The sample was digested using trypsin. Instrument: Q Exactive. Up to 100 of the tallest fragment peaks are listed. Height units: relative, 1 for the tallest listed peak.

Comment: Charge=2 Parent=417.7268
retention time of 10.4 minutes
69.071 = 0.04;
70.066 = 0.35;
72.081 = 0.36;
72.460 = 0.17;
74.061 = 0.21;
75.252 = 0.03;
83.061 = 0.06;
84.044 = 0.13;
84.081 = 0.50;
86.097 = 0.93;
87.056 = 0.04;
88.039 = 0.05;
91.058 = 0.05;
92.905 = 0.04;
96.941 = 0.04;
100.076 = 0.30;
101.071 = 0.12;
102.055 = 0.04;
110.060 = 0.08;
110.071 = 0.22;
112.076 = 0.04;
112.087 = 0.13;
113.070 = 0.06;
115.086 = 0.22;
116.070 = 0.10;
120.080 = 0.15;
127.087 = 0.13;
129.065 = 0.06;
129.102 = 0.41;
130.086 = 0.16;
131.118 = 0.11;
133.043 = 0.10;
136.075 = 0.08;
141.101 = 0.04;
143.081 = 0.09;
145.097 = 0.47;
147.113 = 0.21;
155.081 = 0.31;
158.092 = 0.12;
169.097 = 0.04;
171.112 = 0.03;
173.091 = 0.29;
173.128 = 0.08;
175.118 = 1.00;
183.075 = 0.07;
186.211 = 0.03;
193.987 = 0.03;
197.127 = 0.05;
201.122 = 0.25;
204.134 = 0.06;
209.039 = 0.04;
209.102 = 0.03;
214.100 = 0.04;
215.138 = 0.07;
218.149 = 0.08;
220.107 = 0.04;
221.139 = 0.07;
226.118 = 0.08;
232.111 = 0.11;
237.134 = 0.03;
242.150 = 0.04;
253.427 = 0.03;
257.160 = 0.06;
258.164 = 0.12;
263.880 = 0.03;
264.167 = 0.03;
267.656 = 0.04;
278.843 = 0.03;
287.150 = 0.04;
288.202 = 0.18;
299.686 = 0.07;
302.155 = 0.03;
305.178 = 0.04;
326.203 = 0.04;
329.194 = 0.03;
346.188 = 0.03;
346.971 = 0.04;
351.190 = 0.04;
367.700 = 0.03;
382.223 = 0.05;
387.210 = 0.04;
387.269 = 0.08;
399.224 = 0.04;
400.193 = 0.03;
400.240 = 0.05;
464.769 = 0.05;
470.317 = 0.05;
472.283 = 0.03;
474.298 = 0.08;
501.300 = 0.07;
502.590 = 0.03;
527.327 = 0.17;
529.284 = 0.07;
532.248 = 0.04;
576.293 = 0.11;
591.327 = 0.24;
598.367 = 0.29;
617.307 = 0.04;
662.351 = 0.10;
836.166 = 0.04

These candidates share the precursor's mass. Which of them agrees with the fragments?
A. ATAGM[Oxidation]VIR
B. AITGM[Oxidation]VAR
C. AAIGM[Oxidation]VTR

A, i.e. ATAGM[Oxidation]VIR. b and y ion matches: 6 for A, 1 for B and 2 for C.

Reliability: confident
Peak assignments: 175.118 is y1, 86.097 is imm. L/I, 145.097 is a2, 72.081 is imm. V, 155.081 is b2-H2O, 598.367 is y6-CH4SO, 173.091 is b2, 591.327 is y5, 74.061 is imm. T, 288.202 is y2, 527.327 is y5-CH4SO, 112.087 is imm. R-NH3, 158.092 is y1-NH3, 387.269 is y3, 226.118 is b3-H2O, 267.656 is y4++